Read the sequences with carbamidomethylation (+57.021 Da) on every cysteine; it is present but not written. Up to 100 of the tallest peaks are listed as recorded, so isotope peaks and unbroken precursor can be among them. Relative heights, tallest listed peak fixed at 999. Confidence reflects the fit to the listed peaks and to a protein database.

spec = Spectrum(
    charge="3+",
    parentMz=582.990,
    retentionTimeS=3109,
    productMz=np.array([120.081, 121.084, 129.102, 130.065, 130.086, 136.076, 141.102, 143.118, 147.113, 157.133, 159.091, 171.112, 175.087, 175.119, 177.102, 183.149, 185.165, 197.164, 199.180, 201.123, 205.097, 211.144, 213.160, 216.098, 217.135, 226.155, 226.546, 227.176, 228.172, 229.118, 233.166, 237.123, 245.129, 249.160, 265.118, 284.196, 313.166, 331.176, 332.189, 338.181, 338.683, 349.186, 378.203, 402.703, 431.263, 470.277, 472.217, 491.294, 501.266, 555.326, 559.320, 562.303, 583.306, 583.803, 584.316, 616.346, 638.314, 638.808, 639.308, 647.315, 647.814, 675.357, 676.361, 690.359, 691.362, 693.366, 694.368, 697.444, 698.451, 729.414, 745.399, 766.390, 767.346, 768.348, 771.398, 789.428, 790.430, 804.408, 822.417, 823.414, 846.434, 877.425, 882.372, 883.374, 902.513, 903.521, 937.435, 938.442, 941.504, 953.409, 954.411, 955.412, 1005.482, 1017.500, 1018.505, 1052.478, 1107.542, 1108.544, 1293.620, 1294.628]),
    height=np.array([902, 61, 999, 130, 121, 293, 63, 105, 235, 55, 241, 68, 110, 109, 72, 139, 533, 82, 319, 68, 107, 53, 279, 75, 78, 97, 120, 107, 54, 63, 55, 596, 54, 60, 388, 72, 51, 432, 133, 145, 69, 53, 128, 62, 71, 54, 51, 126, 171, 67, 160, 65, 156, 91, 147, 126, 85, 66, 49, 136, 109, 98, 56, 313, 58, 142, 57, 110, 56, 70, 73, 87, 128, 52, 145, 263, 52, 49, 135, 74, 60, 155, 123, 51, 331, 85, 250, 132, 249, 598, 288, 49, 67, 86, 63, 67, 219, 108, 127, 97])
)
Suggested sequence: KVIIWGIDEW(ox)STRK (90%)
Calculated mass: 1745.9465 Da; Protein: ABC-type dipeptide transport system, periplasmic component (Ferpe_0761, H9UBI5); Protein positions: 286-299; Organism: Fervidobacterium pennivorans; Neutral mass: 1745.948 Da; Stretches of unproven order: K1-V2, S11-R13
Annotated peaks: {"129.102": "y1-H2O", "130.086": "y1-NH3", "147.113": "y1", "159.091": "imm. W", "211.144": "b2-NH3", "228.172": "b2", "338.181": "y5-H2O^2", "338.683": "y5-H2O^2 isotope", "402.703": "y6-H2O^2", "491.294": "y4", "638.314": "y10-H2O^2", "638.808": "y10-NH3^2", "639.308": "y10-NH3^2 isotope", "647.315": "y10^2", "647.814": "y10^2 isotope", "675.357": "y5-H2O", "676.361": "y5-H2O isotope", "693.366": "y5", "694.368": "y5 isotope", "697.444": "b6", "698.451": "b6 isotope", "804.408": "y6-H2O", "822.417": "y6", "823.414": "y6 isotope", "937.435": "y7", "938.442": "y7 isotope", "1107.542": "y9", "1108.544": "y9 isotope", "1293.620": "y10", "1294.628": "y10 isotope"}

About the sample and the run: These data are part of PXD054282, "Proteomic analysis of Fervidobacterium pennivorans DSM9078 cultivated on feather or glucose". The sample under study is from Fervidobacterium pennivorans DSM 9078. Sample conditions: strain: DSM 9078; genome: CP003260. Cleavage enzyme: trypsin. The mass spectrometer was Orbitrap Exploris 480.